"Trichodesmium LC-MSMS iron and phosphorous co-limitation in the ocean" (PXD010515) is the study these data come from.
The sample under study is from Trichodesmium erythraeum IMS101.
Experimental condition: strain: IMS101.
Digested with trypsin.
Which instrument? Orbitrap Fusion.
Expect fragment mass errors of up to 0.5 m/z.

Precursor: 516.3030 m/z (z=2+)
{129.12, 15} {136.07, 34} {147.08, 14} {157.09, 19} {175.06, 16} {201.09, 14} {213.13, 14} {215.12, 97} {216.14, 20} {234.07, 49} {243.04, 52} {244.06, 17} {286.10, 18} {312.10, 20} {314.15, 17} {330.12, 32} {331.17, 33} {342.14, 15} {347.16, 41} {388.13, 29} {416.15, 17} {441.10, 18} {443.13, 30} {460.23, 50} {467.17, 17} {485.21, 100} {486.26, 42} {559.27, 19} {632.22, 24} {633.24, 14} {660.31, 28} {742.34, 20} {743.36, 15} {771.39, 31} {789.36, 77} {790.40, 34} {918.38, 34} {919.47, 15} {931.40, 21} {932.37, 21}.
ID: LEETVLLSK
P(correct): 99%
Modified residues: none
Elemental formula: C46H82N10O16
Theoretical neutral mass: 1030.5910 Da
Mass error: +0.4 ppm
Matched intensity: 45%
Bond coverage: 8 of 8
Protein: 5-methyltetrahydropteroyltriglutamate--homocysteine methyltransferase (metE, Q117R7)
Position in protein: 347-355
Organism: Trichodesmium erythraeum
Neutral mass: 1030.591 Da
Assignments:
m/z 147.08: y1
m/z 234.07: y2
m/z 347.16: y3
m/z 460.23: y4
m/z 559.27: y5
m/z 660.31: y6
m/z 331.17: y6^2
m/z 789.36: y7
m/z 918.38: y8
m/z 243.04: b2
m/z 215.12: a2
m/z 790.40: y7+i
m/z 919.47: y8+i